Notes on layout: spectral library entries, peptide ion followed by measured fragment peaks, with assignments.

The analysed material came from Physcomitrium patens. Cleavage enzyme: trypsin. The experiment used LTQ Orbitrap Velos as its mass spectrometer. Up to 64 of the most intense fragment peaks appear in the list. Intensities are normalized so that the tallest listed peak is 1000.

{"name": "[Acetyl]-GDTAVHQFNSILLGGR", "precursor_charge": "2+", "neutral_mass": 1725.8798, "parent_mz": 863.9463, "msms": [[289.161, 14, "y3"], [298.103, 19, "b3-H2O"], [316.113, 22, "b3"], [369.139, 62, "b4-H2O"], [387.150, 69, "b4"], [402.244, 14, "y4"], [486.218, 26, "b5"], [515.329, 23, "y5"], [623.277, 60, "b6"], [628.412, 11, "y6"], [640.302, 20], [715.444, 33, "y7"], [751.334, 66, "b7"], [829.487, 81, "y8"], [898.402, 32, "b8"], [958.536, 14, "y9-H2O"], [976.554, 366, "y9"], [1012.443, 17, "b9"], [1087.585, 62, "y10-NH3"], [1099.481, 28, "b10"], [1104.612, 616, "y10"], [1194.551, 35, "b11-H2O"], [1206.635, 26], [1212.560, 26, "b11"], [1223.650, 11, "y11-H2O"], [1224.646, 48, "y11-NH3"], [1241.670, 1000, "y11"], [1325.635, 61, "b12"], [1340.738, 170], [1340.742, 34, "y12"], [1411.777, 42], [1411.781, 18, "y13"], [1438.727, 28, "b13"], [1512.821, 57, "y14"], [1627.847, 12, "y15"], [1681.869, 18], [1691.829, 17], [1709.858, 126], [1726.877, 913, "p"]]}
Chance of being right: 99%

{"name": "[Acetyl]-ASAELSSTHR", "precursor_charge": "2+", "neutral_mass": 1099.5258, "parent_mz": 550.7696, "msms": [[159.076, 12, "internal SA"], [175.119, 23, "y1"], [183.076, 21, "b2-H2O"], [201.087, 58, "b2"], [226.118, 16], [254.113, 79, "b3-H2O"], [272.124, 82, "b3"], [288.119, 56, "internal SAE"], [312.177, 14, "y2"], [379.267, 10], [383.157, 13, "b4-H2O"], [401.167, 130, "b4"], [413.224, 28, "y3"], [424.263, 19], [450.729, 36, "y8 2+"], [485.243, 11, "y9-H2O 2+"], [493.615, 14], [494.246, 28, "y9 2+"], [500.257, 157, "y4"], [509.965, 12], [517.289, 13], [521.308, 11], [521.974, 27], [529.305, 18], [536.359, 12], [541.755, 14], [544.374, 11], [570.269, 22], [587.289, 894, "y5"], [624.348, 12], [682.354, 51], [700.372, 892, "y6"], [777.421, 27], [811.402, 134], [811.408, 57, "y7-H2O"], [829.414, 1000, "y7"], [900.451, 309, "y8"], [963.515, 63], [987.486, 166, "y9"], [1021.710, 37], [1080.116, 11], [1098.606, 44], [1179.791, 36], [1472.907, 37]]}
Chance of being right: 99%